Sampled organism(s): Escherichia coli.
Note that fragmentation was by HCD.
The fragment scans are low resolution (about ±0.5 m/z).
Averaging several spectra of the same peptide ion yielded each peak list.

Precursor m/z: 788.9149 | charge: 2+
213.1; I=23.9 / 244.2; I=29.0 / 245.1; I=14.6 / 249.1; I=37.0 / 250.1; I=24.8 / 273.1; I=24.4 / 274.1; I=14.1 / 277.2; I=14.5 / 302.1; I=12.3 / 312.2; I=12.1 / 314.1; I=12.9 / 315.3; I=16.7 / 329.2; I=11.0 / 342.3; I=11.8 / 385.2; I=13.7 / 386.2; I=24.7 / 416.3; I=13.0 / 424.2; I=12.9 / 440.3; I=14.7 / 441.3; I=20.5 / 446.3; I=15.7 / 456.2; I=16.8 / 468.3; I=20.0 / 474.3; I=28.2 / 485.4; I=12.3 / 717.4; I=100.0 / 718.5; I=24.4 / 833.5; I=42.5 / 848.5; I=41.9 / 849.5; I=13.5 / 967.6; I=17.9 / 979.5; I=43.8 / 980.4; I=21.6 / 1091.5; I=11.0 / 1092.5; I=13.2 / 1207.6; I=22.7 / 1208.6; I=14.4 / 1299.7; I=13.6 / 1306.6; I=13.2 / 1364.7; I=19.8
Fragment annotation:
244.2	y2
315.3	y3
416.3	y4
717.4	y7
848.5	y8
979.5	y9
1092.5	y10
1364.7	y13
213.1	b2
314.1	b3
485.4	b5
468.3	b5-NH3
718.5	y7 isotope
849.5	y8 isotope
980.4	y9 isotope
Suggested sequence: VITGNLMMPGFTAPK, 0.99
Matched intensity: 47%